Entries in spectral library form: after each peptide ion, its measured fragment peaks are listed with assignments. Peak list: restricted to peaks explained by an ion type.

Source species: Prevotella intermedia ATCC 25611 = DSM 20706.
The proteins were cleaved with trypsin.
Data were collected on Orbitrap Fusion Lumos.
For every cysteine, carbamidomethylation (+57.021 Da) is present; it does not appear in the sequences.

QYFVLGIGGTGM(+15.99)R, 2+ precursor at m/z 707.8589
120.080 451 Imm-F
136.075 232 Imm-Y
175.119 119 y1
264.134 466 a2
274.118 266 b2-H2O
292.129 401 b2
311.139 115 internal YF
421.187 233 b3-H2O
422.171 440 b3-NH3
439.197 537 b3
520.256 219 b4-H2O
521.240 235 b4-NH3
530.268 430 y6-CH4SO
594.266 545 y6
643.352 163 y7-CH4SO
691.341 117 b6-NH3
698.856 203 parent-H2O 2+
700.373 998 y8-CH4SO
764.371 999 y8
813.457 780 y9-CH4SO
877.455 648 y9
912.525 384 y10-CH4SO
976.523 258 y10
1059.591 542 y11-CH4SO
1123.590 330 y11
ID confidence: 0.99